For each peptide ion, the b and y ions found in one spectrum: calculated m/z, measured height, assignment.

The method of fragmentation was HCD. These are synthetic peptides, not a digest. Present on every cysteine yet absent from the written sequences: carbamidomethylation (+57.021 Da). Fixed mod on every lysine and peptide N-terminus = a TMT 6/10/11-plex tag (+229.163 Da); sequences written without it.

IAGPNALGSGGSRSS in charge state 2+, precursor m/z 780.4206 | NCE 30
193.082	2	y2+
343.254	64	b1+
349.183	2	y3+
414.291	45	b2+
471.313	25	b3+
493.237	2	y5+
545.268	2	y12++
550.258	4	y6+
568.366	1	b4+
609.297	1	y14++
637.290	4	y7+
682.409	9	b5+
684.383	31	b13++
694.311	15	y8+
727.899	19	b14++
753.446	18	b6+
807.396	10	y9+
866.530	25	b7+
878.433	7	y10+
923.551	9	b8+
992.476	3	y11+
1010.583	9	b9+
1067.605	5	b10+
1089.528	28	y12+
1124.626	4	b11+
1146.550	56	y13+
1211.658	3	b12+
1217.587	100	y14+

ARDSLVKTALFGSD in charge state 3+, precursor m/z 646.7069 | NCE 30
134.045	17	y1+
221.077	55	y2+
229.158	3	b2++
278.098	18	y3+
286.671	70	b3++
301.207	3	b1+
330.187	8	b4++
386.729	8	b5++
425.167	32	y4+
436.264	12	b6++
538.251	9	y5+
572.335	3	b3+
614.893	42	b7++
640.377	20	y10++
665.416	18	b8++
700.935	64	b9++
757.477	100	b10++
772.451	3	b5+
819.457	5	y13++
831.011	47	b11++
859.522	35	b12++
903.038	6	b13++
1067.593	3	y8+
1166.662	3	y9+
1366.778	9	y11+

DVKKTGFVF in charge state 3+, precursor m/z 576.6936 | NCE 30
166.086	36	y1+
265.155	14	y2+
345.197	79	b1+
401.265	21	b3++
444.266	7	b2+
579.894	21	b4++
630.418	14	b5++
642.908	21	y7++
692.442	100	y8++
732.463	57	b7++
781.997	29	b8++

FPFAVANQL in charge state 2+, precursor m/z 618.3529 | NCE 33
132.102	2	y1+
260.160	8	y2+
374.203	4	y3+
377.239	22	b1+
474.291	2	b2+
621.360	18	b3+
692.397	100	b4+
791.465	59	b5+
862.502	32	b6+
976.545	14	b7+
1104.604	1	b8+

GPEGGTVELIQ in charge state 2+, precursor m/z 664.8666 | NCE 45
147.076	94	y1+
260.160	17	y2+
287.192	21	b1+
384.244	4	b2+
513.287	40	b3+
570.308	18	b4+
627.330	39	b5+
728.378	100	b6+
827.446	49	b7+
956.489	69	b8+
1069.573	3	b9+